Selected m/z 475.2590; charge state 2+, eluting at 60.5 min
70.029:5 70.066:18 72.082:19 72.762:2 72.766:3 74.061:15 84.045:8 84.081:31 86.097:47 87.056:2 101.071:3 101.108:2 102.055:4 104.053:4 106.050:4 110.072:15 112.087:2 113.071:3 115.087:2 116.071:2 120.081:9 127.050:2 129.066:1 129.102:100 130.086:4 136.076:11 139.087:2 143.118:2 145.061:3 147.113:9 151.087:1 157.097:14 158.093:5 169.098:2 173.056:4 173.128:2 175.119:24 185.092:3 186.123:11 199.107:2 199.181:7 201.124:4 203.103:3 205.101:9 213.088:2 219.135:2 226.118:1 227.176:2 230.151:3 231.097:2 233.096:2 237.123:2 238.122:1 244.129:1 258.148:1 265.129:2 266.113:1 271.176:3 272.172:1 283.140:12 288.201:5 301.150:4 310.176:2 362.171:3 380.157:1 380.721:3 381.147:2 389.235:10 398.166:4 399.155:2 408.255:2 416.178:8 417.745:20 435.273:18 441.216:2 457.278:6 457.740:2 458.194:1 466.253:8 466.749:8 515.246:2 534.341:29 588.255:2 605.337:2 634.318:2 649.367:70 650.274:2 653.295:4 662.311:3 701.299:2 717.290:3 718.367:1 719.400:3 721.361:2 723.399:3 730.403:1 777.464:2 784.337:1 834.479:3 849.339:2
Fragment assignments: 175.12 [y1 +R]; 288.20 [y2 +L]; 435.27 [y3 +F]; 534.34 [y4 +V]; 649.37 [y5 +D]; 777.46 [y6 +K]; 389.24 [y6++]; 834.48 [y7 +G]; 417.75 [y7++]; 173.06 [b2 +N(deam)G]; 301.15 [b3 +K]; 416.18 [b4 +D]; 515.25 [b5 +V]; 662.31 [b6 +F]; 158.09 [y1-NH3]; 271.18 [y2-NH3]; 380.72 [y6-NH3++]; 283.14 [b3-H2O]; 398.17 [b4-H2O]; 399.16 [b4-NH3]; 145.06 [a2]; 634.32 [a6]; 466.25 [p-H2O++]; 466.75 [p-NH3++]; 186.12 [internal GK]; 244.13 [internal KD]; 362.17 [internal DVF]; 72.08 [imm V]; 84.08 [imm K-NH3]; 86.10 [imm L/I]; 101.11 [imm K]; 112.09 [imm R-NH3]; 120.08 [imm F]
Match: N(deam)GKDVFLR
Confidence: 99%
Other possibilities: none
Modifications: deamidation on N1; Formula: C42H68N12O13; Calculated monoisotopic mass: 948.5029 Da; Precursor mass error: +0.6 ppm; Matched intensity: 53%; Bonds covered: 7 of 7; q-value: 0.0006; Precursor neutral mass: 948.503 Da; Stretches of unproven order: none

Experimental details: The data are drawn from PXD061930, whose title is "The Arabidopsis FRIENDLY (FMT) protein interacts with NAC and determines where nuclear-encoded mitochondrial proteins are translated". Derived from Arabidopsis thaliana. Sample details: material: seedlings; time: 8 days growth, 6 h biotin labelling; medium: liquid medium; extract: streptavidin-purified biotinylated proteins, on-bead trypsin digest. Cleavage enzyme: trypsin. Acquired on Q Exactive Plus.